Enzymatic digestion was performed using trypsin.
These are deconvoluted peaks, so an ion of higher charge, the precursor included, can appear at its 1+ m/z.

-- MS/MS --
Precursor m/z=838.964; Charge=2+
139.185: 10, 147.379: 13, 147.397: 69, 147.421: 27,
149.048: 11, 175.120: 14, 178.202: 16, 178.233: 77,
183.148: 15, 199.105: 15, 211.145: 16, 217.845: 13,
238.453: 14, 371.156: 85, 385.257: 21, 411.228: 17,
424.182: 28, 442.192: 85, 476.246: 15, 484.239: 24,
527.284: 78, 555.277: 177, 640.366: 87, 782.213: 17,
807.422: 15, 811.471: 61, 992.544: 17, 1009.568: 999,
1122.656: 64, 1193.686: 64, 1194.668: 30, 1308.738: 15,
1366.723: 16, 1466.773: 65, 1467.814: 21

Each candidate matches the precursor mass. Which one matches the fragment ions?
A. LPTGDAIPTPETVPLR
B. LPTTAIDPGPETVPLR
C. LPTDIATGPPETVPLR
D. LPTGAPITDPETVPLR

Chosen: A (LPTGDAIPTPETVPLR). The b and y ion matches total 11 for A, 5 for B, 5 for C and 6 for D.

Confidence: 99%
Ions assigned: y1 (175.120), a2 (183.148), b2 (211.145), internal-PTGD (371.156), y3 (385.257), internal-PTGDA (442.192), b5 (484.239), a6 (527.284), b6 (555.277), y7 (811.471), y9-NH3 (992.544), y9 (1009.568), y10 (1122.656), y11 (1193.686), y12 (1308.738), y14 (1466.773)